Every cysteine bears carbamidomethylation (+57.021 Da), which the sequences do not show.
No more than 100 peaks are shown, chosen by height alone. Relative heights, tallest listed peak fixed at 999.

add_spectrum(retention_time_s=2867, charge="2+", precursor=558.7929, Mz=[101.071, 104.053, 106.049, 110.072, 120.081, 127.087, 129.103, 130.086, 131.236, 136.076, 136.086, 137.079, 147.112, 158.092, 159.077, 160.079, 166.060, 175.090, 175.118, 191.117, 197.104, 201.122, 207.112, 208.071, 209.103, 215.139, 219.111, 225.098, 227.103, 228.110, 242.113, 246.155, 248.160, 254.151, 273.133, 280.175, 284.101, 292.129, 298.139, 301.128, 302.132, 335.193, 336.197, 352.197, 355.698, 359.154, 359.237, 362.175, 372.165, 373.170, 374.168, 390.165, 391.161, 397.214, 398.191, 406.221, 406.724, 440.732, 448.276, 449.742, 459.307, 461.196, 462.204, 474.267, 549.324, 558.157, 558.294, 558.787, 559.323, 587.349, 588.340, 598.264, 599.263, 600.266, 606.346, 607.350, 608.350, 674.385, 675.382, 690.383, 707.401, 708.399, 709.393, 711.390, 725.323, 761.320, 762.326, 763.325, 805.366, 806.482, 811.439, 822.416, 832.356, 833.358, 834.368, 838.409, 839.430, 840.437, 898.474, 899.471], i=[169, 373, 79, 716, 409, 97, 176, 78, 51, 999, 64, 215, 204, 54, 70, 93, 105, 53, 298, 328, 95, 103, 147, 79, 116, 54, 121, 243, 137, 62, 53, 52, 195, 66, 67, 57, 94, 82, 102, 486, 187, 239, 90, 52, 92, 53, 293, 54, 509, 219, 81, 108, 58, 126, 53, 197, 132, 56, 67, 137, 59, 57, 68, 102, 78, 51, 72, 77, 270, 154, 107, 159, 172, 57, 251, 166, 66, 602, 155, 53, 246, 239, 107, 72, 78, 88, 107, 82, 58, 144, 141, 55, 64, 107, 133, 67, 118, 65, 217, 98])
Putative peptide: AFSHSLDLAR
Probability correct: 0.99
Calculated monoisotopic mass: 1115.5724 Da; Mass error: -1.0 ppm; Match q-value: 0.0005; Peptide ends: one end was not made by the enzyme
Ion assignments:
immonium H: 110.07
y6: 674.39
int. FSH: 372.17
immonium F: 120.08
a2: 191.12
y1: 175.12
y3: 359.24
int. FSH isotope: 373.17
y8: 898.47
y7++: 406.22
y6 isotope: 675.38
y5: 587.35
y7: 811.44
y8++: 449.74
y7++ isotope: 406.72
y7-H2O++: 397.21
b2: 219.11
y4: 474.27
y8 isotope: 899.47
y8-H2O++: 440.73
y1-NH3: 158.09
y2: 246.16

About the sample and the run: The proteins were cleaved with trypsin. Data were collected with HCD fragmentation on Q Exactive HF.